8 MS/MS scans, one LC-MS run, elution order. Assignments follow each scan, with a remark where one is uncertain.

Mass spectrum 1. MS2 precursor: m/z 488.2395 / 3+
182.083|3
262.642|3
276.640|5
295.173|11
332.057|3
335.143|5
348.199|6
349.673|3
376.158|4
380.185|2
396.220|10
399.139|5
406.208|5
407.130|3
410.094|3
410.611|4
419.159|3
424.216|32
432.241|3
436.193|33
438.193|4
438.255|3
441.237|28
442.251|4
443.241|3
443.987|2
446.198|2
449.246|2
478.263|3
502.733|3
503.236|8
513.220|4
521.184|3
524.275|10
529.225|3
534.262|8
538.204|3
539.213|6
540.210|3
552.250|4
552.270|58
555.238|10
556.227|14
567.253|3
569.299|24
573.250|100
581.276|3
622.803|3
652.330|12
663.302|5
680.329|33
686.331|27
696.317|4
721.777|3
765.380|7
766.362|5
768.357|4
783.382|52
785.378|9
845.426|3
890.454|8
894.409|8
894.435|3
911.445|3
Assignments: 295.17 -> b_3-H2O; 335.14 -> y_2; 348.20 -> int. PIH; 396.22 -> a_4; 399.14 -> int. HTC(cam); 406.21 -> b_4-H2O; 419.16 -> y_3-NH3; 424.22 -> b_4; 436.19 -> y_3; 449.25 -> int. PIHT; 524.28 -> a_5; 534.26 -> b_5-H2O; 552.27 -> b_5; 555.24 -> y_4-H2O; 556.23 -> y_4-NH3; 567.25 -> y_9-NH3++; 573.25 -> y_4; 652.33 -> a_6; 663.30 -> b_6-NH3; 680.33 -> b_6; 686.33 -> y_5; 765.38 -> y_6-H2O; 766.36 -> y_6-NH3; 783.38 -> y_6; 890.45 -> b_8; 894.41 -> y_7-NH3; 911.45 -> y_7
Top candidate: QLAE(-h2o)QQPIHTC(cam)R
Confidence in the match: 80%

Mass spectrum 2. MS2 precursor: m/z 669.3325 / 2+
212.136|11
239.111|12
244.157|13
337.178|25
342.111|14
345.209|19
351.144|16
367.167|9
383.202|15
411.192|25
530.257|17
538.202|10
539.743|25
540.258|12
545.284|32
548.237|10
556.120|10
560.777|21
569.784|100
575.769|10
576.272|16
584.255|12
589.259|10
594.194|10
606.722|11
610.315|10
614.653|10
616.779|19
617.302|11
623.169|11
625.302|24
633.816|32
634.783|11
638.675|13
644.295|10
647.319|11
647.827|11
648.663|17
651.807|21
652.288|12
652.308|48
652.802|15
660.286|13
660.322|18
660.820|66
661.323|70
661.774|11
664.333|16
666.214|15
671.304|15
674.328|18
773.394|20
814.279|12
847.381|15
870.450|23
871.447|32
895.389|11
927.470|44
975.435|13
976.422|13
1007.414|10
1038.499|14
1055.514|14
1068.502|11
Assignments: 345.21 -> y_3; 383.20 -> a_4; 411.19 -> b_4; 545.28 -> y_5; 548.24 -> b_6-NH3; 560.78 -> y_11-H2O++; 569.78 -> y_11++; 625.30 -> y_12-NH3++; 633.82 -> y_12++; 660.32 -> p-H2O++; 660.82 -> p-NH3++; 661.32 -> p-NH3++ 13C; 664.33 -> b_7; 674.33 -> y_6; 773.39 -> y_7; 847.38 -> b_9-NH3; 870.45 -> y_8; 927.47 -> y_9; 975.44 -> b_10-H2O; 976.42 -> b_10-NH3; 1038.50 -> y_10-NH3; 1055.51 -> y_10
Top candidate: AQT(-h2o)QGPVEAETPK
Confidence in the match: 90%

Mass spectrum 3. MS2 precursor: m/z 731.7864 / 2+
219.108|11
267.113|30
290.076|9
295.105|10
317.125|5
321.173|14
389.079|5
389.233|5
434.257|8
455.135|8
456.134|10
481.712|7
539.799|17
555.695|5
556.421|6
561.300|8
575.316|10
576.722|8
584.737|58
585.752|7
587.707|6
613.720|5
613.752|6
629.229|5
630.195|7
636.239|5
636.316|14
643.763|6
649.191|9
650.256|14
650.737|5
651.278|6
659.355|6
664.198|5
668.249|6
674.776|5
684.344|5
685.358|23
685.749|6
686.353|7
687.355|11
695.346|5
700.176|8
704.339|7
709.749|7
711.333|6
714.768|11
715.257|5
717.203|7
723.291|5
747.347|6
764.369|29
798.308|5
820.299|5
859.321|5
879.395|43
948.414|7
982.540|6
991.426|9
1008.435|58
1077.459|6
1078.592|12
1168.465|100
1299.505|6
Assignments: 267.11 -> a_2; 290.08 -> int. C(cam)E; 295.11 -> b_2; 321.17 -> y_3; 434.26 -> y_4; 455.14 -> b_3; 584.74 -> y_10++; 636.32 -> y_6; 650.26 -> y_11++; 747.35 -> y_7-NH3; 764.37 -> y_7; 879.40 -> y_8; 1008.44 -> y_9; 1168.47 -> y_10; 1299.51 -> y_11
Top candidate: YMC(cam)EN(deam)QDSISSK
Confidence in the match: 98%

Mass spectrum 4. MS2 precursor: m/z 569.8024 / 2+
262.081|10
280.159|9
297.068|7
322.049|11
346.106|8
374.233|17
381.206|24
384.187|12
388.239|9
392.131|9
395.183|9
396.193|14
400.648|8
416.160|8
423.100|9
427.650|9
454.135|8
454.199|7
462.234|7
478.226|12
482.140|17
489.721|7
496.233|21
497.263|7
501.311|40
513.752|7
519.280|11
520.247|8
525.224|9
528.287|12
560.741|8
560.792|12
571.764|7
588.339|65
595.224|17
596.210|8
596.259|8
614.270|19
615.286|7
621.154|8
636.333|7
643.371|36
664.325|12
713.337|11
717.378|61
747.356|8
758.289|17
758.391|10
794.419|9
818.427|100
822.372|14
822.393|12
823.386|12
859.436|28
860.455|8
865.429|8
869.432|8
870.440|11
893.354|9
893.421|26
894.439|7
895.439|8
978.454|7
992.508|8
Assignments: 280.16 -> b_3; 374.23 -> y_4; 381.21 -> b_4; 478.23 -> b_5-H2O; 496.23 -> b_5; 497.26 -> int. PATGAV; 519.28 -> y_11-H2O++; 528.29 -> y_11++; 560.79 -> p-H2O++; 643.37 -> y_7; 664.33 -> b_7; 747.36 -> b_8-H2O; 758.39 -> y_8; 822.39 -> b_9; 859.44 -> y_9; 865.43 -> a_10; 893.42 -> b_10; 992.51 -> b_11
Top candidate: T(-h2o)PVTDPATGAVK
Confidence in the match: 85%

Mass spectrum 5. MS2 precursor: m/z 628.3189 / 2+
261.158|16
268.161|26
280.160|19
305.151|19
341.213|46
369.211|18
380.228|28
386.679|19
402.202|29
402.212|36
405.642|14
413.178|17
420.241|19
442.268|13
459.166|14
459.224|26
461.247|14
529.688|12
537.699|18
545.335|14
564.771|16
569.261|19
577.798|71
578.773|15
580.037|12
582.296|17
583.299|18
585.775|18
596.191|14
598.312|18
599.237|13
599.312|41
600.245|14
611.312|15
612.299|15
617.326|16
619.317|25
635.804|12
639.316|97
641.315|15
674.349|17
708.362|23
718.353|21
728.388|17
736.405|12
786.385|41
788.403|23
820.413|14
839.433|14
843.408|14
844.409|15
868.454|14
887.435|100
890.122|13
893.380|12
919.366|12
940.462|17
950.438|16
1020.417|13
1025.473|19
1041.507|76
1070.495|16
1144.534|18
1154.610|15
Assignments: 268.16 -> int. IT(-h2o)A; 280.16 -> b_3-H2O; 341.21 -> a_4; 369.21 -> b_4; 402.21 -> y_3-NH3; 577.80 -> y_10++; 582.30 -> y_4; 599.31 -> b_6-H2O; 617.33 -> b_6; 619.32 -> p-H2O++; 639.32 -> y_5; 674.35 -> b_7; 786.39 -> y_6; 887.44 -> y_7; 940.46 -> y_8-H2O; 1041.51 -> y_9; 1154.61 -> y_10
Top candidate: TIT(-h2o)ATFGYPFR
Confidence in the match: 80%

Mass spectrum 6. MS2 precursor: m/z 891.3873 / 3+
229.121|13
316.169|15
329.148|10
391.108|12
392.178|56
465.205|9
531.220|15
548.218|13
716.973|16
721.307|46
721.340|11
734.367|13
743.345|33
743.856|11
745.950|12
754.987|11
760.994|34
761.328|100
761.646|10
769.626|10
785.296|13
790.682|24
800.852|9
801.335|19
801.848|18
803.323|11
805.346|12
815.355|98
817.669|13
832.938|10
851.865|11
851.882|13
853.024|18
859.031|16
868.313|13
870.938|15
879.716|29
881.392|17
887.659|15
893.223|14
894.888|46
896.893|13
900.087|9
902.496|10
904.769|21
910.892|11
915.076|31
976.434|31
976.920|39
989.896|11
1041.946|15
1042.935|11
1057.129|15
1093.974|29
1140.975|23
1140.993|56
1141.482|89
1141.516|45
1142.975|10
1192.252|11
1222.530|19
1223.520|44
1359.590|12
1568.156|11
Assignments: 229.12 -> b_2; 392.18 -> b_3; 721.31 -> b_6; 743.35 -> y_12++; 760.99 -> y_19+++; 800.85 -> y_13++; 815.36 -> y_20+++; 894.89 -> y_15++; 976.43 -> y_16++; 1041.95 -> y_17++; 1140.99 -> y_19++; 1222.53 -> y_20++
Top candidate: VEYPTMYSTDPEN(deam)GHLFNC(cam)IQR
Confidence in the match: 75%
Close rivals: VEYPTMYSTDPENGHLFN(deam)C(cam)IQR, probability 5%
Too few site-determining ions to place the modification firmly.

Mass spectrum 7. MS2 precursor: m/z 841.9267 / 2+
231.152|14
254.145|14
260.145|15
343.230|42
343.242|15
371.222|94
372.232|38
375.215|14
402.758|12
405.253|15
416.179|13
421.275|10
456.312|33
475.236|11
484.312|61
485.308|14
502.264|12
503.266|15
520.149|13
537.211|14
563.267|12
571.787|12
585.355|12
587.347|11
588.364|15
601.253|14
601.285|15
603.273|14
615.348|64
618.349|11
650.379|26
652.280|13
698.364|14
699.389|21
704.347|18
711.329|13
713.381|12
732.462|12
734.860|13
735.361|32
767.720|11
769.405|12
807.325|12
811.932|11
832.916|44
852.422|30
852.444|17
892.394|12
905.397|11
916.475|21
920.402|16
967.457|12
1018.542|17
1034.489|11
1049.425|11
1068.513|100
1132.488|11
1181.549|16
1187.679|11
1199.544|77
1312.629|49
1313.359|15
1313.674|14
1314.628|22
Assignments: 254.15 -> b_3-H2O; 343.23 -> a_4; 371.22 -> b_4; 456.31 -> a_5; 475.24 -> y_9-H2O++; 484.31 -> b_5; 485.31 -> y_5-H2O; 587.35 -> a_6; 615.35 -> b_6; 650.38 -> y_6; 734.86 -> y_14++; 832.92 -> p-H2O++; 852.44 -> y_8; 967.46 -> y_9; 1068.51 -> y_10; 1181.55 -> y_11-H2O; 1199.54 -> y_11; 1312.63 -> y_12
Top candidate: ITGVLMTDSDFVSAVK
Confidence in the match: 90%

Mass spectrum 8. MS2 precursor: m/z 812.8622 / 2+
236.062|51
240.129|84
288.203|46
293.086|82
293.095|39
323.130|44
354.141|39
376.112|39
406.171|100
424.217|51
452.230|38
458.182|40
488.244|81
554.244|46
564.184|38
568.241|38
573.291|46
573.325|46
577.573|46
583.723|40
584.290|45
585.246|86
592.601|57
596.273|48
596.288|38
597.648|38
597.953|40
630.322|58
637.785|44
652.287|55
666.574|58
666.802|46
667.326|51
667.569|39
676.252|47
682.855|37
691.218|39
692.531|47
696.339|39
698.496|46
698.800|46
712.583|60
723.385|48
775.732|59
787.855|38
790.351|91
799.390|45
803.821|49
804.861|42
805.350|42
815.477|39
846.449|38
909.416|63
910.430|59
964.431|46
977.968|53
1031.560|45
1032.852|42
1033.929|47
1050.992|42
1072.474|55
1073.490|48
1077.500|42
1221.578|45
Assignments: 240.13 -> b_2-H2O; 293.10 -> y_3; 406.17 -> y_4; 585.25 -> b_5; 909.42 -> b_8; 1072.47 -> b_9
Top candidate: EKPDDPLNYFLGGC(cam)
Confidence in the match: 75%
Close rivals: EKPDDPLNYFIGGC(cam), probability 5%
The sequence fits with Ile and with Leu.

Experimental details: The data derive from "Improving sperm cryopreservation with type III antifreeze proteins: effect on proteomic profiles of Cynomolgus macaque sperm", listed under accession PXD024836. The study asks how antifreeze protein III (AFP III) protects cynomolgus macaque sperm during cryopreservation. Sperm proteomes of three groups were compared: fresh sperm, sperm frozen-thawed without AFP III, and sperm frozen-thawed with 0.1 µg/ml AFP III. The sample: organism: Macaca fascicularis; material: sperm. Proteins were proteolysed with trypsin. These spectra were measured on timsTOF Pro.